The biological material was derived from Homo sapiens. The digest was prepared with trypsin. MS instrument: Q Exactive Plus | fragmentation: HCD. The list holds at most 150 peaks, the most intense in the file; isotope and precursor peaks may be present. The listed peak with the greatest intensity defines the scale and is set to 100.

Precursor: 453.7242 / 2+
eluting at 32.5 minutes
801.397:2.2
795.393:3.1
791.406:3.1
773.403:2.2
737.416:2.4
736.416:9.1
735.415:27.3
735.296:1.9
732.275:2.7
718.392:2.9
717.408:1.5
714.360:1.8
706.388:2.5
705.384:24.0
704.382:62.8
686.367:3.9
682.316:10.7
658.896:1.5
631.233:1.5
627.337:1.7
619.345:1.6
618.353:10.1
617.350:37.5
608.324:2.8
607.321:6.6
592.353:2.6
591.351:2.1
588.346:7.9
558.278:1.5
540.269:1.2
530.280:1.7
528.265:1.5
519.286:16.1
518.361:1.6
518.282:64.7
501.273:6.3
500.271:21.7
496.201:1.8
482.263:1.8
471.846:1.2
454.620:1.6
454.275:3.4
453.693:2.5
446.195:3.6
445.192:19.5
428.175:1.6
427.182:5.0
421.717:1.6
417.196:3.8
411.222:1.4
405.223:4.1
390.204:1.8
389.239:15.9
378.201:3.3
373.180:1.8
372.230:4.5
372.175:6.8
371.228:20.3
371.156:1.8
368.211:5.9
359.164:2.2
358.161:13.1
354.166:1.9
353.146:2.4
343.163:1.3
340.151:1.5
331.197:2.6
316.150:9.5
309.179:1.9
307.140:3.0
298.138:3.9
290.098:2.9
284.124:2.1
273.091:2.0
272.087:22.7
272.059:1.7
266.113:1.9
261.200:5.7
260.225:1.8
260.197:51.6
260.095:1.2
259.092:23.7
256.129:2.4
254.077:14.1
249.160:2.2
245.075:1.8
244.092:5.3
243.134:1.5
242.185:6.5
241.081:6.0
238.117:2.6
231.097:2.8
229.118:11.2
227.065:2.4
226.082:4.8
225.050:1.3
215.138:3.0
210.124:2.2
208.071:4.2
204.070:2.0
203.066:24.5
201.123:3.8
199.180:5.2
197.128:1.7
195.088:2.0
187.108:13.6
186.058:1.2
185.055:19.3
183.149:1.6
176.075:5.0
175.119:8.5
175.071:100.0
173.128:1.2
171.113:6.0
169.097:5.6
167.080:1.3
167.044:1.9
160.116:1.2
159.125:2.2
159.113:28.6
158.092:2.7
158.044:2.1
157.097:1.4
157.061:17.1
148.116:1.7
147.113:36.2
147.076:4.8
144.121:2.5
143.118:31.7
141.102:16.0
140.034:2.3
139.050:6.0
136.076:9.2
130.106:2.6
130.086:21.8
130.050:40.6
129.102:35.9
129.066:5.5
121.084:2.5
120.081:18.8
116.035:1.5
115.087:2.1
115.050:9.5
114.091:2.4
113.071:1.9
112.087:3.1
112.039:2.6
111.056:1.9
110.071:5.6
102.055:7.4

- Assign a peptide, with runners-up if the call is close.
  DSSVEELK [confident, 99%]

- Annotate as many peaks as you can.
  y1 at 147.113, y2 at 260.197, y3 at 389.239, y4 at 518.282, y5 at 617.350, y5++ at 309.179, y6 at 704.382, y7 at 791.406, b2 at 203.066, b3 at 290.098, y1-H2O at 129.102, y1-NH3 at 130.086, y2-H2O at 242.185, y3-H2O at 371.228, y4-H2O at 500.271, y6-H2O at 686.367, y7-H2O at 773.403, b2-H2O at 185.055, b3-H2O at 272.087, b4-H2O at 371.156, a2 at 175.071, int. SV-CO at 159.113, int. SV-H2O at 169.097, int. SV at 187.108, int. VE-CO at 201.123, int. EL-CO at 215.138, int. VE at 229.118, int. EE-CO at 231.097, int. EE-H2O at 241.081, int. EL at 243.134, int. EE at 259.092, int. SVE-H2O at 298.138, int. SVE at 316.150, int. VEE-H2O at 340.151, int. EEL-H2O at 354.166, int. VEE at 358.161, int. EEL at 372.175, int. SVEE at 445.192, Imm-E at 102.055, y1-H2O isotope at 130.106, y1 isotope at 148.116, int. SV-CO isotope at 160.116, a2 isotope at 176.075, b2-H2O isotope at 186.058, b2 isotope at 204.070, int. EE isotope at 260.095, y2 isotope at 261.200, b3-H2O isotope at 273.091, int. VEE isotope at 359.164, y3-H2O isotope at 372.230, int. EEL isotope at 373.180, int. SVEE isotope at 446.195, y4-H2O isotope at 501.273, y4 isotope at 519.286, y5 isotope at 618.353, y6 isotope at 705.384, y6 2nd isotope at 706.388

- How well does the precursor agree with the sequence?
  The m/z calculates to 453.7244, so the error is -0.4 ppm.

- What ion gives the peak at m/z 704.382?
  m/z 704.382, ion y6, the last 6 residues (SVEELK), charge 1+.

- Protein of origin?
  RNA polymerase II-associated protein 3 (RPAP3, Q9H6T3), residues 653 to 660.

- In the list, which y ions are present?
  y1, y2, y3, y4, y5, y6 and y7.